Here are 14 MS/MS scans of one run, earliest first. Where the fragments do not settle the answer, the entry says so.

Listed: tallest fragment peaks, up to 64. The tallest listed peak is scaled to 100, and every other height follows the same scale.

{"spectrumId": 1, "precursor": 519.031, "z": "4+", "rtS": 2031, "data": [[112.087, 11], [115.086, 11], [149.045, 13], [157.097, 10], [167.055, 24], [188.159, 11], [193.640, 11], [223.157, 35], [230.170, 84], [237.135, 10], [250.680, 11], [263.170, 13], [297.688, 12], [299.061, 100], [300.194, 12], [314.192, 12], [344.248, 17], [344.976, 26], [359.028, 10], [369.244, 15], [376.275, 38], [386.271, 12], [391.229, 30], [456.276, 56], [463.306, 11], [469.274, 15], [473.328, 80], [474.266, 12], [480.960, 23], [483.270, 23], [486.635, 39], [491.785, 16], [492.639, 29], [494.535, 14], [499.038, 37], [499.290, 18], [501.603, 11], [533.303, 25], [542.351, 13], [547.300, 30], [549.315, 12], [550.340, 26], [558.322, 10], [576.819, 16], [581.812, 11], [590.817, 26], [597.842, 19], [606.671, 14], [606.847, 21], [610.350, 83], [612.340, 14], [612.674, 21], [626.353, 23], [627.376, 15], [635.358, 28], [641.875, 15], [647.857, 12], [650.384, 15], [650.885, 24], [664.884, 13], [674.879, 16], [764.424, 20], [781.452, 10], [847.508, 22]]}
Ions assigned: 376.275 y1 | 473.328 y2 | 386.271 b1 | 193.640 b1++ | 627.376 b4 | 314.192 b4++ | 781.452 b6 | 391.229 b6++ | 483.270 b8++ | 547.300 b9++ | 590.817 b10++ | 549.315 y8-H3PO4++ | 597.842 y9-H3PO4++ | 626.353 y10-H3PO4++ | 674.879 y11-H3PO4++ | 456.276 b2-NH3 | 610.350 b4-NH3 | 764.424 b6-NH3 | 474.266 b8-H2O++ | 581.812 b10-H2O++ | 494.535 precursor-H3PO4++++ | 112.087 immonium R-NH3 | 230.170 whole tag
Likeliest peptide: (+229.16)-RSPGPGPSQSPRS(+79.97)PK(+229.16) (favoured); (+229.16)-RSPGPGPSQS(+79.97)PRSPK(+229.16) (outside chance)
Localization is not certain.
Protein's organism: Homo sapiens

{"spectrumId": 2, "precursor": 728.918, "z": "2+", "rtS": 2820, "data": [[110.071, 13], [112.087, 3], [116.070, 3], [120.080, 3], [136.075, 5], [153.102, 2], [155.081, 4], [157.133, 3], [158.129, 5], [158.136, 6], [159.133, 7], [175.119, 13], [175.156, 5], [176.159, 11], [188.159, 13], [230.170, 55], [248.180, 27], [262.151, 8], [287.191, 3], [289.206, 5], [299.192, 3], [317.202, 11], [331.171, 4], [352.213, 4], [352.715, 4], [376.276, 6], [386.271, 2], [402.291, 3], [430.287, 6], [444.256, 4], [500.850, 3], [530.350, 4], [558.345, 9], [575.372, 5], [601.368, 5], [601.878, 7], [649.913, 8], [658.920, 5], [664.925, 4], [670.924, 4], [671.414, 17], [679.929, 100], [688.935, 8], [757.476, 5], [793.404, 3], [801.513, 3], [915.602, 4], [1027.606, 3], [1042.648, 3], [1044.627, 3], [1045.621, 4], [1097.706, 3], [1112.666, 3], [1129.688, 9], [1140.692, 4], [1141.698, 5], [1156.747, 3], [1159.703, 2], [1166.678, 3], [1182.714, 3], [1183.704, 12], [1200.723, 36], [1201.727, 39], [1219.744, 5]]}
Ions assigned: 175.119 y1 | 262.151 y2 | 317.202 b1 | 430.287 b2 | 558.345 b3 | 915.602 b4 | 331.171 y3-H3PO4 | 444.256 y4-H3PO4 | 801.513 y5-H3PO4 | 1042.648 y7-H3PO4 | 1097.706 b6-H3PO4 | 289.206 a1 | 402.291 a2 | 530.350 a3 | 679.929 precursor-H3PO4++ | 112.087 immonium R-NH3 | 230.170 whole tag
Likeliest peptide: (+229.16)-SLQK(+229.16)LS(+79.97)SR (probable)
Order not fixed by the main ion series: L5-S6

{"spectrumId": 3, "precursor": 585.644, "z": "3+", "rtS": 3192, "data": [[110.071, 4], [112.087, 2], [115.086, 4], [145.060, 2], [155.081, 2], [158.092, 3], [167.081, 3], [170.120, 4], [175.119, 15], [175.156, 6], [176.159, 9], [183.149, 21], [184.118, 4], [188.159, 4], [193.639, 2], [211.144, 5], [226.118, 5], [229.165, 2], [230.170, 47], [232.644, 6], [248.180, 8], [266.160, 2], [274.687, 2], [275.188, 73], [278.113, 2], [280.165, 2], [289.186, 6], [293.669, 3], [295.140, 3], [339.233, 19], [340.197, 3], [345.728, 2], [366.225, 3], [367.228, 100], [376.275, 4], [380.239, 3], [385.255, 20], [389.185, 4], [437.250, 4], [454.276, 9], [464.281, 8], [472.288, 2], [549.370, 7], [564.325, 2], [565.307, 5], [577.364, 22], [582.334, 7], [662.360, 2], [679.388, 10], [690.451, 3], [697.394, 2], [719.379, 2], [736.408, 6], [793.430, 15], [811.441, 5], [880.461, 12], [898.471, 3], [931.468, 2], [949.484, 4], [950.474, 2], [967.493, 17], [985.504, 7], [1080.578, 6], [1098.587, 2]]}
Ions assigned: 175.119 y1 | 385.255 y3 | 389.185 y6++ | 367.228 b1 | 184.118 b1++ | 464.281 b2 | 232.644 b2++ | 577.364 b3 | 289.186 b3++ | 690.451 b4 | 345.728 b4++ | 158.092 y1-NH3 | 454.276 y4-H3PO4 | 582.334 y5-H3PO4 | 679.388 y6-H3PO4 | 340.197 y6-H3PO4++ | 736.408 y7-H3PO4 | 793.430 y8-H3PO4 | 880.461 y9-H3PO4 | 967.493 y10-H3PO4 | 1080.578 y11-H3PO4 | 380.239 b5-H2O++ | 339.233 a1 | 549.370 a3 | 145.060 internal-SG | 155.081 internal-GP | 183.149 internal-PL-CO | 211.144 internal-PL | 226.118 internal-PQ | 110.071 immonium H | 112.087 immonium R-NH3 | 230.170 whole tag
Likeliest peptide: (+229.16)-HPLLSSGGPQS(+79.97)PLR (probable)
Protein's organism: Homo sapiens; Order not fixed by the main ion series: S5-G8, P9-S11, P12-L13

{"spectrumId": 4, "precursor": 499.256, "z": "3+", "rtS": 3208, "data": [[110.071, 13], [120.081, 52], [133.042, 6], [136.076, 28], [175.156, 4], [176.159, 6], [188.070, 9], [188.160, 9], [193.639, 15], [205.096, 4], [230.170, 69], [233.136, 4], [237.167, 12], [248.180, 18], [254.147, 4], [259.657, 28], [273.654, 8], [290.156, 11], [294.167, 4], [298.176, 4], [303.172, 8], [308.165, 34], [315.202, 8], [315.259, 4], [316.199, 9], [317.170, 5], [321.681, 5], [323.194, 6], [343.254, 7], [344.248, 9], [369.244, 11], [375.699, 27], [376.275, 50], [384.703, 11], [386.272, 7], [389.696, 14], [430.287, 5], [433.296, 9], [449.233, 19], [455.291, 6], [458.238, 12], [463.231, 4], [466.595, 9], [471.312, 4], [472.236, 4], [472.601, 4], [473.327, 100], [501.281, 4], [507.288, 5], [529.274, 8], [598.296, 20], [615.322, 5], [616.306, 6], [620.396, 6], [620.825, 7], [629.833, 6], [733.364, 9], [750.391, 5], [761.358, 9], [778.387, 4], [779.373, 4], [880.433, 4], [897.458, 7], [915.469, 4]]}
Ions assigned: 376.275 y1 | 473.327 y2 | 237.167 y2++ | 620.396 y3 | 386.272 b1 | 193.639 b1++ | 273.654 b2++ | 529.274 b2-NH3 | 615.322 b3-H3PO4 | 308.165 b3-H3PO4++ | 778.387 b4-H3PO4 | 389.696 b4-H3PO4++ | 463.231 b5-H3PO4++ | 466.595 precursor-H3PO4+++ | 120.081 immonium F | 133.042 immonium C(cam) | 136.076 immonium Y | 230.170 whole tag
Likeliest peptide: (+229.16)-RC(+57.02)S(+79.97)YFPK(+229.16) (secure)
Protein's organism: Homo sapiens; Order not fixed by the main ion series: S3-Y4

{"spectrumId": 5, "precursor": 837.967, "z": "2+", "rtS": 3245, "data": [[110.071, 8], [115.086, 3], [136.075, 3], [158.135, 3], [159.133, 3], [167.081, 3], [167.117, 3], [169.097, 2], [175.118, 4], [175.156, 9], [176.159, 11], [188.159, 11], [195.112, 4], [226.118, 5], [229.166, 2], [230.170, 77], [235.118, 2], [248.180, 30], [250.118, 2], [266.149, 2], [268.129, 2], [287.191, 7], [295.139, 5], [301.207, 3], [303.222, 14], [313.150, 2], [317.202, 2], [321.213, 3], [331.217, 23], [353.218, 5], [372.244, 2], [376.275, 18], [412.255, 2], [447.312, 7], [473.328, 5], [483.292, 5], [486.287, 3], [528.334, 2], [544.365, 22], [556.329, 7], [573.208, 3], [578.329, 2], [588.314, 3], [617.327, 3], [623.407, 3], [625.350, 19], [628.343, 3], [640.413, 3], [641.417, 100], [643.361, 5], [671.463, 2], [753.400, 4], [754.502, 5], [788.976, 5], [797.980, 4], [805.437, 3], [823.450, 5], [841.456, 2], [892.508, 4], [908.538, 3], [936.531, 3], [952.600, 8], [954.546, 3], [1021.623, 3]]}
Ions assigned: 376.275 y1 | 447.312 y2 | 544.365 y3 | 641.417 y4 | 754.502 y5 | 952.600 y7 | 331.217 b1 | 556.329 b3 | 623.407 y4-H2O | 1021.623 y8-H3PO4 | 625.350 b4-H3PO4 | 823.450 b6-H3PO4 | 936.531 b7-H3PO4 | 303.222 a1 | 528.334 a3 | 788.976 precursor-H3PO4++ | 167.117 internal-PP-CO | 169.097 internal-PA | 195.112 internal-PP | 226.118 internal-PQ | 266.149 internal-PPA | 230.170 whole tag
Likeliest peptide: (+229.16)-TPQS(+79.97)PTLPPAK(+229.16) (probable); (+229.16)-TPQSPT(+79.97)LPPAK(+229.16) (outside chance)
Localization is not certain.
Protein's organism: Homo sapiens; Order not fixed by the main ion series: P2-Q3, P5-T6

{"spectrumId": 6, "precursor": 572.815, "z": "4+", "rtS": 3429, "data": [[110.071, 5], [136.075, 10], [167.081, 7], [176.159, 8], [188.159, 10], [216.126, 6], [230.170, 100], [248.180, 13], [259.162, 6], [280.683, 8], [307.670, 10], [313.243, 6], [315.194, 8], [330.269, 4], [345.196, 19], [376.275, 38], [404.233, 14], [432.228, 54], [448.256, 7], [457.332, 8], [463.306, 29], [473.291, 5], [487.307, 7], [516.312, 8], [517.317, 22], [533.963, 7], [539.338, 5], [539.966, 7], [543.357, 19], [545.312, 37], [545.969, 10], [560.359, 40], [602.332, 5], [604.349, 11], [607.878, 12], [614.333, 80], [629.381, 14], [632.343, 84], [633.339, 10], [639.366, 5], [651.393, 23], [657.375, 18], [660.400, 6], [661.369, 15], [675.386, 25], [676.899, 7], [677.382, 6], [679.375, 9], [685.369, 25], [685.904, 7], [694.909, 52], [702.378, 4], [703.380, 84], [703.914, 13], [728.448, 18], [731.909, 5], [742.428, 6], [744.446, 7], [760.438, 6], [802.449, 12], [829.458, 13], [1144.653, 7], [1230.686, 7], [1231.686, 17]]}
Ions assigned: 376.275 y1 | 463.306 y2 | 560.359 y3 | 280.683 y3++ | 345.196 b1 | 432.228 b2 | 545.312 b3 | 632.343 b4 | 703.380 b5 | 802.449 b6 | 731.909 b10++ | 629.381 y4-H3PO4 | 315.194 y4-H3PO4++ | 728.448 y5-H3PO4 | 543.357 y6-H3PO4++ | 607.878 y7-H3PO4++ | 651.393 y8-H3PO4++ | 694.909 y9-H3PO4++ | 744.446 y10-H3PO4++ | 614.333 b4-H2O | 685.369 b5-H2O | 404.233 a2 | 517.317 a3 | 604.349 a4 | 675.386 a5 | 457.332 internal-K(+229.16)V | 487.307 internal-EK(+229.16) | 661.369 internal-SSEK(+229.16) | 230.170 whole tag
Likeliest peptide: (+229.16)-DSISAVSSEK(+229.16)VS(+79.97)PSK(+229.16) (secure)
Protein's organism: Homo sapiens; Order not fixed by the main ion series: S7-K10, V11-S12

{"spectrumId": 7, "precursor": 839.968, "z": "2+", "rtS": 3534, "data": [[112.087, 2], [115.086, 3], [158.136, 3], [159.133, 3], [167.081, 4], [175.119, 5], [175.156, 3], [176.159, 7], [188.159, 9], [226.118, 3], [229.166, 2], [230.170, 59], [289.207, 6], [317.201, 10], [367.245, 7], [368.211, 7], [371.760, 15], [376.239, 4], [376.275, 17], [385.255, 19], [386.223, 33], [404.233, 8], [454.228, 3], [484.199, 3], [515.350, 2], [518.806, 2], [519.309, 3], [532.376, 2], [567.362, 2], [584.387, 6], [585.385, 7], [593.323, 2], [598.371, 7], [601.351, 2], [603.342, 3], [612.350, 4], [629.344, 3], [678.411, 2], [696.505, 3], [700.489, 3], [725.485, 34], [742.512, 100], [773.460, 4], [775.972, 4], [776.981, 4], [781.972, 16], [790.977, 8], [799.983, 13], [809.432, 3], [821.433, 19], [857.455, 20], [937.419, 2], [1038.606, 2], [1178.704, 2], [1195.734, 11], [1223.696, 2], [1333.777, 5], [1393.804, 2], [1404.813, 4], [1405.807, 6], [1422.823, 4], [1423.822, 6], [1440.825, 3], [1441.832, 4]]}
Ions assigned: 376.275 y1 | 532.376 y2 | 742.512 y4 | 1195.734 y8 | 598.371 y8++ | 317.201 b1 | 484.199 b2 | 937.419 b6 | 515.350 y2-NH3 | 725.485 y4-NH3 | 1178.704 y8-NH3 | 386.223 b2-H3PO4 | 603.342 b9-H3PO4++ | 289.207 a1 | 790.977 precursor-H3PO4++ | 226.118 internal-PQ | 367.245 internal-PLR | 454.228 internal-PQLD | 112.087 immonium R-NH3 | 230.170 whole tag
Likeliest peptide: (+229.16)-SS(+79.97)PQLDPLRK(+229.16) (secure)
Protein's organism: Homo sapiens; Order not fixed by the main ion series: P3-D6, P7-L8

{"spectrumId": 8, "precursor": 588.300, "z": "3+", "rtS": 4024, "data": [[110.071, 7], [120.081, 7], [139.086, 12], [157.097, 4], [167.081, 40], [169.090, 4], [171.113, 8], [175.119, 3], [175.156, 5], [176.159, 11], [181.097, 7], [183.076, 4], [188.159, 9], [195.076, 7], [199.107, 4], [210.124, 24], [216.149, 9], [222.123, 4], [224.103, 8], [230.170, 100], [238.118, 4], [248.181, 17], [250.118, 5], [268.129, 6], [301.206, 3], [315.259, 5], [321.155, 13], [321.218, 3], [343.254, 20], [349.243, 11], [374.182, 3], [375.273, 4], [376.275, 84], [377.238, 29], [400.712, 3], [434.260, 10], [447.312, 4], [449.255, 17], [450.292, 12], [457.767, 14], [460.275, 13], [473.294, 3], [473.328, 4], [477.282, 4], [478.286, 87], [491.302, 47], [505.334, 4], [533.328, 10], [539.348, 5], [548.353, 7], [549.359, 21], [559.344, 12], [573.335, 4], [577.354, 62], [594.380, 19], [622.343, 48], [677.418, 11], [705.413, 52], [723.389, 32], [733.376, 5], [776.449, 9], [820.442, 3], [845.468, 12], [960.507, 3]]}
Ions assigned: 376.275 y1 | 491.302 y2 | 622.343 y3 | 723.389 y4 | 820.442 y5 | 377.238 b1 | 478.286 b2 | 577.354 b3 | 705.413 b4 | 776.449 b5 | 473.294 y2-H2O | 960.507 y7-H3PO4 | 460.275 b2-H2O | 559.344 b3-H2O | 845.468 b6-H3PO4 | 349.243 a1 | 450.292 a2 | 549.359 a3 | 677.418 a4 | 171.113 internal-PT-CO | 181.097 internal-PT-H2O | 199.107 internal-PT | 120.081 immonium F | 230.170 whole tag
Likeliest peptide: (+229.16)-FTVQAS(+79.97)PTMDK(+229.16) (secure)
Protein's organism: Homo sapiens; Order not fixed by the main ion series: none

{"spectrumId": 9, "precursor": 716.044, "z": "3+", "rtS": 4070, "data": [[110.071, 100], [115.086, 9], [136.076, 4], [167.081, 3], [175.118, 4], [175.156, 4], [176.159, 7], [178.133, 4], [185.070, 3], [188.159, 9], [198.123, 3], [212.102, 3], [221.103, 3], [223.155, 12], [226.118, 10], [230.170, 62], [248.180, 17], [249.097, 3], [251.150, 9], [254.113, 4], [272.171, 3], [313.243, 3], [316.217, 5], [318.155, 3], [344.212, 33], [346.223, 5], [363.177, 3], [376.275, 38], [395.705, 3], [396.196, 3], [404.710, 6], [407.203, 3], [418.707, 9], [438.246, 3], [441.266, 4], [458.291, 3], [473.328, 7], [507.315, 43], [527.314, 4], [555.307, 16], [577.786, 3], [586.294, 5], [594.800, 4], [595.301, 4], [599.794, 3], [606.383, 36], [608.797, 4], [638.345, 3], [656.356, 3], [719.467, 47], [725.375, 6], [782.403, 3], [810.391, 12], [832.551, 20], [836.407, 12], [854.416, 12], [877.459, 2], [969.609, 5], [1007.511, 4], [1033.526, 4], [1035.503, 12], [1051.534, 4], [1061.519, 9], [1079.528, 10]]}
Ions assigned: 376.275 y1 | 507.315 y2 | 606.383 y3 | 719.467 y4 | 832.551 y5 | 969.609 y6 | 344.212 b1 | 441.266 b2 | 555.307 b3 | 656.356 b4 | 638.345 b4-H2O | 725.375 b5-H3PO4 | 854.416 b6-H3PO4 | 1079.528 b8-H3PO4 | 608.797 b9-H3PO4++ | 316.217 a1 | 527.314 a3 | 198.123 internal-PQ-CO | 212.102 internal-PN | 223.155 internal-HL-CO | 226.118 internal-PQ | 251.150 internal-HL | 363.177 internal-PQH | 110.071 immonium H | 230.170 whole tag
Likeliest peptide: (+229.16)-NPNTS(+79.97)EPQHLLVMK(+229.16) (probable)
Protein's organism: Homo sapiens; Order not fixed by the main ion series: S5-Q8

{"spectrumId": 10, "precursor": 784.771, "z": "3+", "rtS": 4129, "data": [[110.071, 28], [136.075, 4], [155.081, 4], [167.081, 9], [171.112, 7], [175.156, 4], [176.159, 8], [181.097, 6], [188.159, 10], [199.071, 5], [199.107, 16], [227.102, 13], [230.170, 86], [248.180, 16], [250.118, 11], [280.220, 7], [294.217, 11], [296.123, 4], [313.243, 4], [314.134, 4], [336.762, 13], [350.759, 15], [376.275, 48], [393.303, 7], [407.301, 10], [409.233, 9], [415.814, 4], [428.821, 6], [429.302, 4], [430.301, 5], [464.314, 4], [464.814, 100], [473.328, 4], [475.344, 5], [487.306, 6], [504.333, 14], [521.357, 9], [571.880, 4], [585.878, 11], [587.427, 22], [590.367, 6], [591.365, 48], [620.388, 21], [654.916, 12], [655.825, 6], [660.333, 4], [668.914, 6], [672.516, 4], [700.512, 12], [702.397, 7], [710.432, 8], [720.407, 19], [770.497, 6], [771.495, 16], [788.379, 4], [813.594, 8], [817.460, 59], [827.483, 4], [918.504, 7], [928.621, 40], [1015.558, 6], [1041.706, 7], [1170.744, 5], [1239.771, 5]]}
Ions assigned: 376.275 y1 | 504.333 y2 | 591.365 y3 | 720.407 y4 | 817.460 y5 | 409.233 y5++ | 918.504 y6 | 1015.558 y7 | 587.427 b1 | 294.217 b1++ | 700.512 b2 | 350.759 b2++ | 813.594 b3 | 407.301 b3++ | 928.621 b4 | 464.814 b4++ | 1041.706 b5 | 521.357 b5++ | 1170.744 b6 | 585.878 b6++ | 487.306 y2-NH3 | 702.397 y4-H2O | 1239.771 b7-H3PO4 | 620.388 b7-H3PO4++ | 668.914 b8-H3PO4++ | 672.516 a2 | 171.112 internal-PT-CO | 181.097 internal-PT-H2O | 199.107 internal-PT | 227.102 internal-PE | 296.123 internal-PES-H2O | 314.134 internal-PES | 230.170 whole tag
Likeliest peptide: (+229.16)-K(+229.16)LIDLES(+79.97)PTPESQK(+229.16) (secure)
Protein's organism: Homo sapiens; Order not fixed by the main ion series: none

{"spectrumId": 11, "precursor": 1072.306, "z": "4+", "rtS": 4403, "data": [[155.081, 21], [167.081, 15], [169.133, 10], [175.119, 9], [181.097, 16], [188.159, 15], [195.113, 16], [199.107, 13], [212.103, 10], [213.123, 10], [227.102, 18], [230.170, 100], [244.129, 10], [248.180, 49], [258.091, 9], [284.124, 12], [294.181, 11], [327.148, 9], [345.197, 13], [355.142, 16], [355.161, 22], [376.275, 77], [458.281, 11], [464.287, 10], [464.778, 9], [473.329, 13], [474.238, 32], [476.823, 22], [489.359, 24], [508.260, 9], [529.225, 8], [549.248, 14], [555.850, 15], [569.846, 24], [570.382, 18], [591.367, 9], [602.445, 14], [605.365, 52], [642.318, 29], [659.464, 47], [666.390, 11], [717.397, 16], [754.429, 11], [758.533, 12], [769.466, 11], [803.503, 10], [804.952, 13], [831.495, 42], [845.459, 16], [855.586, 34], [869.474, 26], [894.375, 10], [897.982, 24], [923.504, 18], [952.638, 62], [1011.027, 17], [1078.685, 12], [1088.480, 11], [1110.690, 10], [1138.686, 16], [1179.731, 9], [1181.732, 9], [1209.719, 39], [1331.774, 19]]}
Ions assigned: 376.275 y1 | 489.359 y2 | 602.445 y3 | 659.464 y4 | 758.533 y5 | 855.586 y6 | 952.638 y7 | 476.823 y7++ | 474.238 b2 | 831.495 b3 | 464.778 b4++ | 1138.686 b6 | 569.846 b6++ | 1209.719 b7 | 605.365 b7++ | 754.429 b11++ | 804.952 b12++ | 869.474 b13++ | 897.982 b14++ | 1011.027 b16++ | 1078.685 y9-H3PO4 | 1179.731 y10-H3PO4 | 923.504 y16-H3PO4++ | 803.503 a3 | 1110.690 a6 | 1181.732 a7 | 155.081 internal-GP | 195.113 internal-PP | 199.107 internal-PE-CO | 227.102 internal-PE | 258.091 internal-PC(+57.02) | 284.124 internal-EGP | 294.181 internal-PPV | 355.142 internal-PPC(+57.02) | 355.161 internal-PEQ | 464.287 internal-PPVGL | 529.225 internal-PSGGTE | 549.248 internal-PPPPC(+57.02) | 230.170 whole tag
Likeliest peptide: (+229.16)-EDK(+229.16)PPLAPSGGTEGPEQPPPPC(+57.02)PSQTGS(+79.97)PPVGLIK(+229.16) (probable)
Protein's organism: Homo sapiens; Order not fixed by the main ion series: E1-D2, P5-L6, P8-G11, P15-E16, Q17-S28

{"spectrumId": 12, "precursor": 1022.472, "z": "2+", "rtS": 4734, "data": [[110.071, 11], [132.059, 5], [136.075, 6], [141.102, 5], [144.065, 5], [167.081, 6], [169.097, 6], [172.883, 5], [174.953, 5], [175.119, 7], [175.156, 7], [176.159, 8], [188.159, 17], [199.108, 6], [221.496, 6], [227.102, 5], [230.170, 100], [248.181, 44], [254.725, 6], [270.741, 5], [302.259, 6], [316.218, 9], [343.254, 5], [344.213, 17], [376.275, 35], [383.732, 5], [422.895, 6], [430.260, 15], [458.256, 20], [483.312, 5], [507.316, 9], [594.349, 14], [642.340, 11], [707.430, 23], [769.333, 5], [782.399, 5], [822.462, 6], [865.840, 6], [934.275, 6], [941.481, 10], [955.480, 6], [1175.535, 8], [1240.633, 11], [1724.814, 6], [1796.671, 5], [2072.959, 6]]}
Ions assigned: 376.275 y1 | 507.316 y2 | 594.349 y3 | 707.430 y4 | 822.462 y5 | 344.213 b1 | 458.256 b2 | 1240.633 y9-H3PO4 | 642.340 b4-CH4SO | 316.218 a1 | 430.260 a2 | 230.170 whole tag
Likeliest peptide: (+229.16)-NNM(+15.99)TAS(+79.97)MFDLSMK(+229.16) (uncertain); (+229.16)-NNM(+15.99)T(+79.97)ASMFDLSMK(+229.16) (outside chance); (+229.16)-NNMT(+79.97)ASM(+15.99)FDLSMK(+229.16) (outside chance)
Localization is not certain.

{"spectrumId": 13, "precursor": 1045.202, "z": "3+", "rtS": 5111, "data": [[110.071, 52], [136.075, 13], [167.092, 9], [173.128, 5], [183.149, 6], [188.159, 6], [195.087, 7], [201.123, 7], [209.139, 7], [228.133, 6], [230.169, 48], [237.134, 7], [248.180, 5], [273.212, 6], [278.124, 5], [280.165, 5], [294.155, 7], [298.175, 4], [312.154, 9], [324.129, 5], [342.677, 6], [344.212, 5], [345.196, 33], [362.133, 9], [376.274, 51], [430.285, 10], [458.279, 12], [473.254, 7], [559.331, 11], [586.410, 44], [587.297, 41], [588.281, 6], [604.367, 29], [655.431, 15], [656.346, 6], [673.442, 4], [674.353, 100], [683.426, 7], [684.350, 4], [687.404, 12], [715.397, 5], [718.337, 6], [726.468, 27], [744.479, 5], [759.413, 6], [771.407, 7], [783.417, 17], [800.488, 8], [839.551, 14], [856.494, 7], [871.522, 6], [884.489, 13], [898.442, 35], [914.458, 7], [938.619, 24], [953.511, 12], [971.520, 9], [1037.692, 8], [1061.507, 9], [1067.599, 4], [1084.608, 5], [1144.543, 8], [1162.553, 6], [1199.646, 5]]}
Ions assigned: 376.274 y1 | 586.410 y3 | 345.196 b1 | 458.279 b2 | 559.331 b3 | 674.353 b4 | 771.407 b5 | 884.489 b6 | 971.520 b7 | 1084.608 b8 | 655.431 y4-H3PO4 | 726.468 y5-H3PO4 | 839.551 y6-H3PO4 | 938.619 y7-H3PO4 | 1037.692 y8-H3PO4 | 656.346 b4-H2O | 953.511 b7-H2O | 430.285 a2 | 856.494 a6 | 167.092 internal-GH-CO | 173.128 internal-LS-CO | 195.087 internal-GH | 201.123 internal-LS | 209.139 internal-HV-CO | 228.133 internal-LN | 237.134 internal-HV | 280.165 internal-PLS-H2O | 294.155 internal-GHV | 298.175 internal-PLS | 324.129 internal-EGH | 110.071 immonium H | 230.169 whole tag
Likeliest peptide: (+229.16)-DITDPLSLNTC(+57.02)TDEGHVVLAS(+79.97)PLK(+229.16) (secure)
Protein's organism: Homo sapiens; Order not fixed by the main ion series: N9-S21, P22-L23

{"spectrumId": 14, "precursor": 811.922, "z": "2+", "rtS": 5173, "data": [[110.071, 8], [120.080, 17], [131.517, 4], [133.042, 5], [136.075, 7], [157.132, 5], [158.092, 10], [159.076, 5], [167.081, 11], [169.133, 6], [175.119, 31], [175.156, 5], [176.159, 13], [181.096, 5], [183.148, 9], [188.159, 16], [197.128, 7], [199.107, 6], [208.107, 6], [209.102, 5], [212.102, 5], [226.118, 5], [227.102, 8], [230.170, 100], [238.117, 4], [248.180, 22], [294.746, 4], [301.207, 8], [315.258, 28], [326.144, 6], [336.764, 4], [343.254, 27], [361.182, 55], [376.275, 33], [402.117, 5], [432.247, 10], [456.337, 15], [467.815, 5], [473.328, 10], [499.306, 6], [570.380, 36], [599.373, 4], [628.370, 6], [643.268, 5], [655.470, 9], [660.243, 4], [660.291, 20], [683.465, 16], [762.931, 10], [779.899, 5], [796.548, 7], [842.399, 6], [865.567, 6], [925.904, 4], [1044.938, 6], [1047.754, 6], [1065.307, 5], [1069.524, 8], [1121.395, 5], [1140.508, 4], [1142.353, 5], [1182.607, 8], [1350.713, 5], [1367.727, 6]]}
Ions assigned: 175.119 y1 | 361.182 y3 | 660.291 y6 | 343.254 b1 | 456.337 b2 | 570.380 b3 | 683.465 b4 | 796.548 b5 | 158.092 y1-NH3 | 643.268 y6-NH3 | 842.399 y8-H3PO4 | 1069.524 y10-H3PO4 | 1182.607 y11-H3PO4 | 865.567 b6-H3PO4 | 315.258 a1 | 655.470 a4 | 762.931 precursor-H3PO4++ | 230.170 whole tag
Likeliest peptide: (+229.16)-ILNLLS(+79.97)PSDGER (secure)
Protein's organism: Homo sapiens; Order not fixed by the main ion series: P7-D9, G10-E11

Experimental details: Source organism: Homo sapiens. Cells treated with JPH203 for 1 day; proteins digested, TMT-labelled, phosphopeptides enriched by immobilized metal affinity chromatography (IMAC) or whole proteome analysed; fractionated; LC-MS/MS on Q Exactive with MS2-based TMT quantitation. Experimental condition: strain: KKU-213; material: biliary tract cancer cells; extract: IMAC phosphopeptide enrichment. Protease: trypsin. MS used: Q Exactive.